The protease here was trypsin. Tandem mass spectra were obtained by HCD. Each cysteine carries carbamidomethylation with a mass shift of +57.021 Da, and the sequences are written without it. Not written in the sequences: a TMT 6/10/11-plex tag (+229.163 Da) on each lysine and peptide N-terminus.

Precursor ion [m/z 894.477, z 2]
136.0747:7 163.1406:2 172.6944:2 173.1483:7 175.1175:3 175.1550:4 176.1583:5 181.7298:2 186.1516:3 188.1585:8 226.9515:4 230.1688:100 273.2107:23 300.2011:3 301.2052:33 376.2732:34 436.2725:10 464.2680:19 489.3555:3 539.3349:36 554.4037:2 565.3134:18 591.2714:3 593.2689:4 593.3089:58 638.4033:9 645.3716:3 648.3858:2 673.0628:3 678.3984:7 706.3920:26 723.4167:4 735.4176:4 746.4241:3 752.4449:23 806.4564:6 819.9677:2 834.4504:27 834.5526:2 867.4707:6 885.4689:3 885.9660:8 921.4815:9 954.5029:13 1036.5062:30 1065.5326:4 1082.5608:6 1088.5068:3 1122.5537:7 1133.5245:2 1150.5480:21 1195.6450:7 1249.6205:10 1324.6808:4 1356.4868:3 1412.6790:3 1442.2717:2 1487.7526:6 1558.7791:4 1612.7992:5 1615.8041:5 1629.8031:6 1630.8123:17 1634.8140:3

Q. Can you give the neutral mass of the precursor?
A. By the relation M = (m/z − 1.00728) × 2, M is 1786.939 Da.

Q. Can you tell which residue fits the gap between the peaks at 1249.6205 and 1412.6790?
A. A gap of 163.0585 fits tyrosine (Y), residue mass 163.0633.

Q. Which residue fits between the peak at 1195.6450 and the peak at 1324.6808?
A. The spacing comes out at 129.0358. That corresponds to glutamate (E), residue mass 129.0426.

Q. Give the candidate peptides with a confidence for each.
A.
#1 AYELQSDNVYK (0.99)

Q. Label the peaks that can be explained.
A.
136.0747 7 Y immonium
163.1406 2 ?
172.6944 2 ?
173.1483 7 ?
175.1175 3 ?
175.1550 4 ?
176.1583 5 ?
181.7298 2 ?
186.1516 3 ?
188.1585 8 ?
226.9515 4 ?
230.1688 100 tag ion
273.2107 23 a(1)
300.2011 3 ?
301.2052 33 b(1)
376.2732 34 y(1)
436.2725 10 a(2)
464.2680 19 b(2)
489.3555 3 ?
539.3349 36 y(2)
554.4037 2 ?
565.3134 18 a(3)
591.2714 3 ?
593.2689 4 ?
593.3089 58 b(3)
638.4033 9 y(3)
645.3716 3 ?
648.3858 2 ?
673.0628 3 ?
678.3984 7 a(4)
706.3920 26 b(4)
723.4167 4 ?
735.4176 4 y(4)-NH3
746.4241 3 ?
752.4449 23 y(4)
806.4564 6 a(5)
819.9677 2 ?
834.4504 27 b(5)
834.5526 2 ?
867.4707 6 y(5)
885.4689 3 parent-H2O++
885.9660 8 parent-NH3++
921.4815 9 b(6)
954.5029 13 y(6)
1036.5062 30 b(7)
1065.5326 4 y(7)-NH3
1082.5608 6 y(7)
1088.5068 3 ?
1122.5537 7 a(8)
1133.5245 2 b(8)-NH3
1150.5480 21 b(8)
1195.6450 7 y(8)
1249.6205 10 b(9)
1324.6808 4 y(9)
1356.4868 3 ?
1412.6790 3 b(10)
1442.2717 2 ?
1487.7526 6 y(10)
1558.7791 4 ?
1612.7992 5 ?
1615.8041 5 ?
1629.8031 6 ?
1630.8123 17 ?
1634.8140 3 ?

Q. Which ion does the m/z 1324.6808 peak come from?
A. The peak at m/z 1324.6808 is the ion y(9), which here means the last 9 residues (ELQSDNVYK), charge 1+.